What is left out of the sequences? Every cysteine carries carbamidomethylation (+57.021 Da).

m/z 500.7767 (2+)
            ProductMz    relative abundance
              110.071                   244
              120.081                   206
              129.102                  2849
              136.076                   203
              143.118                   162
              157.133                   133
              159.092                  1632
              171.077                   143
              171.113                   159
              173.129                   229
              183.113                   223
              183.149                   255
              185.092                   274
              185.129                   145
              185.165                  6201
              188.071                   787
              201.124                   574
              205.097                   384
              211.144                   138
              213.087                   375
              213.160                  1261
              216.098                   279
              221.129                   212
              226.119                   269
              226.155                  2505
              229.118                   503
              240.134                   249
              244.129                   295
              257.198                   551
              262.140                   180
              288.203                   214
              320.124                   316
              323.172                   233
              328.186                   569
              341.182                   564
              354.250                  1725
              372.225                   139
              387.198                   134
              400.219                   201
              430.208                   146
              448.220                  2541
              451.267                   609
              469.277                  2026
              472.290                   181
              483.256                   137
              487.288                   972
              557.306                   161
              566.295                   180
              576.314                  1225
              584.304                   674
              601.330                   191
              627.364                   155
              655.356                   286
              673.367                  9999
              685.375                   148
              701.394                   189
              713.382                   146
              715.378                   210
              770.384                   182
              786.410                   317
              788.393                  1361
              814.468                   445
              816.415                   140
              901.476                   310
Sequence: VIDPKKDW (prob. 99%)
PTMs: none | Calculated mass: 999.5389 Da | Precursor mass error: -0.1 ppm | Matched intensity: 74% | Protein: Probable citrate synthase, mitochondrial (cts-1, P34575) | Residues: 231-238 | Organism: Caenorhabditis elegans | Peptide ends: one end was not made by the enzyme
Fragment ions: y1 205.097, y2 320.124, y3 448.220, y4 576.314, y5 673.367, y6 788.393, y7 901.476, b2 213.160, b3 328.186, y3-18 430.208, y5-18 655.356, y6-18 770.384, a2 185.165, int DP-28 185.092, int ID-28 201.124, int DP 213.087, int PK 226.155, int ID 229.118, int KD 244.129, int KK 257.198, int DPK 341.182, int PKK 354.250, int KKD 372.225, int DPKK 469.277, imm(W) 159.092

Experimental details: organism=Caenorhabditis elegans. The digesting enzyme was chymotrypsin.